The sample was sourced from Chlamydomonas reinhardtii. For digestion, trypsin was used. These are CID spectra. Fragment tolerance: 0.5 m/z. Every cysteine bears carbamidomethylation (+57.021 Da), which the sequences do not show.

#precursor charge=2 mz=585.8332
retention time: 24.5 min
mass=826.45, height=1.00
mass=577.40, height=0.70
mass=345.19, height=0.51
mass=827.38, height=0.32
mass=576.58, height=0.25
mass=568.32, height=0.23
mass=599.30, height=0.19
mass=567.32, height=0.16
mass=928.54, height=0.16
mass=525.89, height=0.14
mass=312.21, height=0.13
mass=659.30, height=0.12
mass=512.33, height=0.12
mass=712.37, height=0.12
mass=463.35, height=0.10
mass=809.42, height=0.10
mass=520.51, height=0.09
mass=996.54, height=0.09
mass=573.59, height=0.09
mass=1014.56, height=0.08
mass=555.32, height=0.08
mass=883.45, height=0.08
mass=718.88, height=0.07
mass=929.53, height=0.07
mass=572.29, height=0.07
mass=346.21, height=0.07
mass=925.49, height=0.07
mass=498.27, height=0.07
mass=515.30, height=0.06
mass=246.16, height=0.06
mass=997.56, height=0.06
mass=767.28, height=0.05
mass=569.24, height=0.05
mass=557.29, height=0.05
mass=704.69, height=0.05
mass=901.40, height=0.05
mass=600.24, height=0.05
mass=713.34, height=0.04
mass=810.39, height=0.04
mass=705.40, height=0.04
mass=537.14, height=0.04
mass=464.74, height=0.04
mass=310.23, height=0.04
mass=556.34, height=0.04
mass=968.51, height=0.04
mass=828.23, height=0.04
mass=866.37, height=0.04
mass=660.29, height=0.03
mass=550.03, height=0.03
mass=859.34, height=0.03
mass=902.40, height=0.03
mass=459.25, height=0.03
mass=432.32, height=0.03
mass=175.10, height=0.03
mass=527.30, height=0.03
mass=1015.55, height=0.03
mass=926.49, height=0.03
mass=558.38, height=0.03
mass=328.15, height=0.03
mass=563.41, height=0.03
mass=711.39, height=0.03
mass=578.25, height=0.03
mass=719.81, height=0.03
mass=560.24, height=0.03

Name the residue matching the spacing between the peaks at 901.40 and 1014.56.
Subtraction gives 113.16, which matches the residue mass of leucine or isoleucine (L/I) (113.08).

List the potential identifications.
{"RLIEAGADGLR": "99%"}

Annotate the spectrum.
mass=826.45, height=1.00 [b8]
mass=577.40, height=0.70 [unknown]
mass=345.19, height=0.51 [y3]
mass=827.38, height=0.32 [b8 iso1]
mass=576.58, height=0.25 [prec-18^2]
mass=568.32, height=0.23 [unknown]
mass=599.30, height=0.19 [unknown]
mass=567.32, height=0.16 [unknown]
mass=928.54, height=0.16 [unknown]
mass=525.89, height=0.14 [unknown]
mass=312.21, height=0.13 [unknown]
mass=659.30, height=0.12 [y7]
mass=512.33, height=0.12 [b4]
mass=712.37, height=0.12 [unknown]
mass=463.35, height=0.10 [unknown]
mass=809.42, height=0.10 [b8-17]
mass=520.51, height=0.09 [unknown]
mass=996.54, height=0.09 [b10]
mass=573.59, height=0.09 [unknown]
mass=1014.56, height=0.08 [y10]
mass=555.32, height=0.08 [a5]
mass=883.45, height=0.08 [unknown]
mass=718.88, height=0.07 [unknown]
mass=929.53, height=0.07 [unknown]
mass=572.29, height=0.07 [unknown]
mass=346.21, height=0.07 [unknown]
mass=925.49, height=0.07 [unknown]
mass=498.27, height=0.07 [unknown]
mass=515.30, height=0.06 [unknown]
mass=246.16, height=0.06 [unknown]
mass=997.56, height=0.06 [unknown]
mass=767.28, height=0.05 [unknown]
mass=569.24, height=0.05 [unknown]
mass=557.29, height=0.05 [unknown]
mass=704.69, height=0.05 [unknown]
mass=901.40, height=0.05 [y9]
mass=600.24, height=0.05 [unknown]
mass=713.34, height=0.04 [unknown]
mass=810.39, height=0.04 [b8-17 iso1]
mass=705.40, height=0.04 [unknown]
mass=537.14, height=0.04 [unknown]
mass=464.74, height=0.04 [unknown]
mass=310.23, height=0.04 [unknown]
mass=556.34, height=0.04 [unknown]
mass=968.51, height=0.04 [a10]
mass=828.23, height=0.04 [unknown]
mass=866.37, height=0.04 [b9-17]
mass=660.29, height=0.03 [y7 iso1]
mass=550.03, height=0.03 [unknown]
mass=859.34, height=0.03 [unknown]
mass=902.40, height=0.03 [y9 iso1]
mass=459.25, height=0.03 [unknown]
mass=432.32, height=0.03 [unknown]
mass=175.10, height=0.03 [y1]
mass=527.30, height=0.03 [unknown]
mass=1015.55, height=0.03 [y10 iso1]
mass=926.49, height=0.03 [unknown]
mass=558.38, height=0.03 [unknown]
mass=328.15, height=0.03 [y3-17]
mass=563.41, height=0.03 [unknown]
mass=711.39, height=0.03 [b7]
mass=578.25, height=0.03 [unknown]
mass=719.81, height=0.03 [unknown]
mass=560.24, height=0.03 [unknown]

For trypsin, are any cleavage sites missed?
1 altogether: after R1.

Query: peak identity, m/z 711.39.
m/z 711.39 corresponds to b7, i.e. the first 7 residues (RLIEAGA), charge 1+.